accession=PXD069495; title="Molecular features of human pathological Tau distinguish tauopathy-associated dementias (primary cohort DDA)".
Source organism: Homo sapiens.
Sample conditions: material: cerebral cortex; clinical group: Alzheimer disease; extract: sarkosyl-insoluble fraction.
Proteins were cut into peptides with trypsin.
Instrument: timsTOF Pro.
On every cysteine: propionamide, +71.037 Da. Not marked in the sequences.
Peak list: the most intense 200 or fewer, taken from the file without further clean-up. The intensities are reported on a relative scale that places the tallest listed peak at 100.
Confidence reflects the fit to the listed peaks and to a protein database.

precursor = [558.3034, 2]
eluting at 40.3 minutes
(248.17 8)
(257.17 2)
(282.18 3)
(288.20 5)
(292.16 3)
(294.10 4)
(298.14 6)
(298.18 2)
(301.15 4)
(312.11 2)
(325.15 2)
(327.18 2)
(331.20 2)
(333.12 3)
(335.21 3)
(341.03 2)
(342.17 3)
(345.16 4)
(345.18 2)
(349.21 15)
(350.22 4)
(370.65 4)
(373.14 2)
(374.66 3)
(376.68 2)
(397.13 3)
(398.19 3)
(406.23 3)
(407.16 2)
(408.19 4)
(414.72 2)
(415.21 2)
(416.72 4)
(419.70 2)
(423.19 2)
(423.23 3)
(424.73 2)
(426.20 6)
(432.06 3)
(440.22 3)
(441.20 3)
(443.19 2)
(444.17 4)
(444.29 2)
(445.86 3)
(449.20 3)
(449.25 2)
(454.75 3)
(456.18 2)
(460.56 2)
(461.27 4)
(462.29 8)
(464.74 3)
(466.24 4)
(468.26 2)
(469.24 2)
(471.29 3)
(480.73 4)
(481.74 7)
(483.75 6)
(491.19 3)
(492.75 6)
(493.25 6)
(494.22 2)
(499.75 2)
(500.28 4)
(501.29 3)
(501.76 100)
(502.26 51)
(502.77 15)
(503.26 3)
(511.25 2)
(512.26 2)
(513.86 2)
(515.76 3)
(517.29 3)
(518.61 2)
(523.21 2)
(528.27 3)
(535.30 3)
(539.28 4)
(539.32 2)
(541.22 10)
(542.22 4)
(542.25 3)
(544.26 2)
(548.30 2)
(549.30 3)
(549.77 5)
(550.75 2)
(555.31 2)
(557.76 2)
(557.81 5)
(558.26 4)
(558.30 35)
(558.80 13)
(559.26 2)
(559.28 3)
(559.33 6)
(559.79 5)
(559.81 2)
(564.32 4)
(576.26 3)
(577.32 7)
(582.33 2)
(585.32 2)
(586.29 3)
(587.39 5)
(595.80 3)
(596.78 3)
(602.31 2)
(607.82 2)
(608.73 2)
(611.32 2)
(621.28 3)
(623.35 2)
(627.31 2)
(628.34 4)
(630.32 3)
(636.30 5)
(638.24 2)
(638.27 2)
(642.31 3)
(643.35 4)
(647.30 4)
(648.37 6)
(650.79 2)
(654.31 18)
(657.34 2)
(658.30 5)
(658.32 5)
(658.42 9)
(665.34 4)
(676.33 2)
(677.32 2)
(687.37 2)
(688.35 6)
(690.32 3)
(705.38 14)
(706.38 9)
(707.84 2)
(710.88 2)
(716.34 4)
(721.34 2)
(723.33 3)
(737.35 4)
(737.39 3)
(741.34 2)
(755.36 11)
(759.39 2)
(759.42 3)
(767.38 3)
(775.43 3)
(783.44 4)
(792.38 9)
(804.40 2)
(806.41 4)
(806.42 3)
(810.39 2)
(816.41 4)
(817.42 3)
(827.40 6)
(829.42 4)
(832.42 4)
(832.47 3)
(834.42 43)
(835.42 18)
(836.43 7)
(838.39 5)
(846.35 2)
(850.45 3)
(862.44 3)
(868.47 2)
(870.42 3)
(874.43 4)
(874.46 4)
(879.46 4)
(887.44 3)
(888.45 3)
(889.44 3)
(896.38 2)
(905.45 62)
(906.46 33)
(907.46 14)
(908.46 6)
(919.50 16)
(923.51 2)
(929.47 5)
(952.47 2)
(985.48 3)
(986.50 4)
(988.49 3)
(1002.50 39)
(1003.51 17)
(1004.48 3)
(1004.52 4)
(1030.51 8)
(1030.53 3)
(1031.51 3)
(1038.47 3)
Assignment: LPAEQDLTTK
Match probability: 99%
PTMs: none; Chemical formula: C48H82N12O18; Theoretical neutral mass: 1114.5870 Da; Intensity explained: 53%; Backbone bonds with an ion: 7 of 9; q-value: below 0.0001; Measured neutral mass: 1114.592 Da
Explained peaks:
- y9++, 501.76
- y8, 905.45
- y9++ iso1, 502.26
- y7, 834.42
- y9, 1002.50
- p++, 558.30
- y8 iso1, 906.46
- y7 iso1, 835.42
- b6, 654.31
- y9 iso1, 1003.51
- y3, 349.21
- y9++ iso2, 502.77
- y6, 705.38
- y8 iso2, 907.46
- p++ iso1, 558.80
- internal-PAEQD, 541.22
- y6 iso1, 706.38
- y4, 462.29
- y7 iso2, 836.43
- y5, 577.32
- internal-PAE, 298.14
- internal-PAEQ, 426.20
- y9-H2O++, 492.75
- y6-NH3, 688.35
- b6-H2O, 636.30
- y9 iso2, 1004.52
- internal-AEQD, 444.17
- b5, 539.28
- y7-H2O, 816.41
- internal-PAEQD iso1, 542.22
- y3 iso1, 350.22
- p-H2O++, 549.30
- y8-H2O, 887.44
- y9-NH3, 985.48
- y8-H2O iso1, 888.45
- b3, 282.18
- y7-H2O iso1, 817.42
- y6-H2O, 687.37
- y3-H2O, 331.20
- b9-NH3, 952.47
- internal-EQD, 373.14
- y4-H2O, 444.29